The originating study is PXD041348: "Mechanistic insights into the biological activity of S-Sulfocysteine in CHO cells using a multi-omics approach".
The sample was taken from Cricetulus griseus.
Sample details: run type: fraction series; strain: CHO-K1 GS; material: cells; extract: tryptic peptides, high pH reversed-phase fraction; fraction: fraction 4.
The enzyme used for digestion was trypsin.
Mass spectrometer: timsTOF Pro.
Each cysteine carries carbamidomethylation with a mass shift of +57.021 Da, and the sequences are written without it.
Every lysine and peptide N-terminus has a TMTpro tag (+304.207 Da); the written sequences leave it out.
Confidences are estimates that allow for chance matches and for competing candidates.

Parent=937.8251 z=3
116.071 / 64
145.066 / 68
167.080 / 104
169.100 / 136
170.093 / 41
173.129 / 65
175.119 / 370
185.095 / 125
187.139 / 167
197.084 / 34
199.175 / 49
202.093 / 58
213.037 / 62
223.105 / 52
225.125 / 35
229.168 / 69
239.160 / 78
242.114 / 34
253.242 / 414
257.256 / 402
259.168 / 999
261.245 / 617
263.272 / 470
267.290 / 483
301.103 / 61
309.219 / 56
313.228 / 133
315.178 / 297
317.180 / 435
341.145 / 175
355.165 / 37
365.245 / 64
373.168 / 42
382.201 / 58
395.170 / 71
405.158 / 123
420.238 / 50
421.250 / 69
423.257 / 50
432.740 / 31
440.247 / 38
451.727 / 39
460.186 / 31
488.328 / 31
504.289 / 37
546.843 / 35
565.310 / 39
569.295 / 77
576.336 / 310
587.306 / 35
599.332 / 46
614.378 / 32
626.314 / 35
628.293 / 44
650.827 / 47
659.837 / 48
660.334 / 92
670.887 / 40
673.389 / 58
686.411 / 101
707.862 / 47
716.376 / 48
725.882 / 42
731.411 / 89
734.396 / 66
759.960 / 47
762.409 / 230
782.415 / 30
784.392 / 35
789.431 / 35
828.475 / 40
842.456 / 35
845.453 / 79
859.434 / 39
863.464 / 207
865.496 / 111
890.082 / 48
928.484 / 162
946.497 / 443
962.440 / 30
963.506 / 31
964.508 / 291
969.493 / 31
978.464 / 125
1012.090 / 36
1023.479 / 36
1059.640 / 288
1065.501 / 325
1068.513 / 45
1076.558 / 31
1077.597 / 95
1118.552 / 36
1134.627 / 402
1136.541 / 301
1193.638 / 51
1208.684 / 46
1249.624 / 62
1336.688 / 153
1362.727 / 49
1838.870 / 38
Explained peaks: 175.12 = y1+, 488.33 = y4+, 731.41 = y6+, 978.46 = y8+, 1065.50 = y9+, 1136.54 = y10+, 1249.62 = y11+, 1362.73 = y12+, 1118.55 = y20++, 784.39 = y21+++, 576.34 = b3+, 762.41 = b4+, 863.46 = b5+, 964.51 = b6+, 1077.60 = b7+, 1134.63 = b8+, 1336.69 = b10+, 859.43 = y16-NH3++, 845.45 = b5-H2O+, 946.50 = b6-H2O+
Rank 1: GVDWTTIGSDLLLASCSQDSLIR
How sure: very high, 99%
Alternative assignments: none in contention
Calculated monoisotopic mass: 2810.4445 Da
Precursor error: +3.2 ppm
Matched intensity: 30%
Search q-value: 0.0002
Taxon: Cricetulus griseus
Measured neutral mass: 2810.453 Da